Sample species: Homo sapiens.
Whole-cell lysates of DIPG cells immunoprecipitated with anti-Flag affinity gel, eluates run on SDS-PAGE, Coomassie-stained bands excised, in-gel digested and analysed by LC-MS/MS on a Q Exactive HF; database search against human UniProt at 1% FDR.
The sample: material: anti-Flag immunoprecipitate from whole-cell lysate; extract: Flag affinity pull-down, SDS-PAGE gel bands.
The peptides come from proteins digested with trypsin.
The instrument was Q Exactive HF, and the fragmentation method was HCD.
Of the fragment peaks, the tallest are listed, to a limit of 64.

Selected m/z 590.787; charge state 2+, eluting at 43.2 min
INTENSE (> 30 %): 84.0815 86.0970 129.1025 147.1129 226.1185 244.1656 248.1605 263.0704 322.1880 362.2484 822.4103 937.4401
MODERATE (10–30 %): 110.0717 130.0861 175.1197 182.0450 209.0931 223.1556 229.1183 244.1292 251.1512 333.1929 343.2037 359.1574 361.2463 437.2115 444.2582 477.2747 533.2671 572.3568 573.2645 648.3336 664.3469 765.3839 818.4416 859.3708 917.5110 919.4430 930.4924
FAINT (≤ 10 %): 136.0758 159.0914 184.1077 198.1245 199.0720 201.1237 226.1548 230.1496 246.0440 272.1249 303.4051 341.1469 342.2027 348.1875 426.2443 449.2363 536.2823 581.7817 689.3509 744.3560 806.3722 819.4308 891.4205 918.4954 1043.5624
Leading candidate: DKDGTQVDFR
Certainty: 99%
Formula: C49H77N15O19 | Calculated monoisotopic mass: 1179.5520 Da | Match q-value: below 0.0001 | Protein: RNA-binding protein 6 (RBM6, P78332) | Organism: Homo sapiens | Observed mass: 1179.559 Da | Order not fixed by the main ion series: none
Peaks accounted for: imm(K-NH3) (84.08), y1+ (175.12), b2-H2O+ (226.12), b2+ (244.13), y2+ (322.19), b3-H2O+ (341.15), b3+ (359.16), y3+ (437.21), y9++ (533.27), y4+ (536.28), precursor-H2O++ (581.78), y5+ (664.35), b7+ (744.36), y6+ (765.38), y7+ (822.41), b8+ (859.37), y8-H2O+ (919.44), y8+ (937.44)